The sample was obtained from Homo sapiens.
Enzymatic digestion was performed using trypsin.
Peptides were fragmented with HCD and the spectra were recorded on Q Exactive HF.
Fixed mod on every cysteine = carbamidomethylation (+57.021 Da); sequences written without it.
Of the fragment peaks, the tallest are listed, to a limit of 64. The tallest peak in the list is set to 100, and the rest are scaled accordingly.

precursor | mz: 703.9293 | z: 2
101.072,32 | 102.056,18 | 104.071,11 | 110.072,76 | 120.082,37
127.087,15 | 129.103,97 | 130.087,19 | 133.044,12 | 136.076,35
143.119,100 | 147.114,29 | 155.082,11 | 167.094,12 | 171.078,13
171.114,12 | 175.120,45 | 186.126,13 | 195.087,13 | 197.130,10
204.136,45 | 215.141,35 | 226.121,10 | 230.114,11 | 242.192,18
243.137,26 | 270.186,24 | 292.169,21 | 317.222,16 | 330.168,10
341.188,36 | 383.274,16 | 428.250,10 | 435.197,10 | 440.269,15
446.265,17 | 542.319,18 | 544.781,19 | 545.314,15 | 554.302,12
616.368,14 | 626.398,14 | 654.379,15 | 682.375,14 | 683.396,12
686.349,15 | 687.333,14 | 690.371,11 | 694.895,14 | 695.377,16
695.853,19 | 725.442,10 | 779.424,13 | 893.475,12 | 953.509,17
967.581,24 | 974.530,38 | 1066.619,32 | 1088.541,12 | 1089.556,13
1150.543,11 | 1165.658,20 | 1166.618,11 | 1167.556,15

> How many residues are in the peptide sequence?
13 residues.

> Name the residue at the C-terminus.
K, that is, lysine.

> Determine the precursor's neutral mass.
Result 1405.844 Da; calc: (m/z − 1.00728) × 2.

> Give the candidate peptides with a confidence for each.
VK[Methyl]VLGDVIEVHGK (90%)

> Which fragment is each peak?
147.11 y1
204.14 y2
341.19 y3
440.27 y4
953.51 y9
1165.66 y11
654.38 y12^2
626.40 b6
725.44 b7
967.58 b9
129.10 y1-H2O
130.09 y1-NH3
186.13 y2-H2O
102.06 immonium E
110.07 immonium H

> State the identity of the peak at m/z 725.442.
The peak at m/z 725.442 is b7: the first 7 residues (VKVLGDV), charge 1+.

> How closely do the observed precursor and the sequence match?
Since the calculated m/z is 703.9219, the error works out to +10.5 ppm.

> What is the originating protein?
Alpha-crystallin B chain (CRYAB, P02511), residues 91 to 103.

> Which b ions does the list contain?
b6, b7 and b9.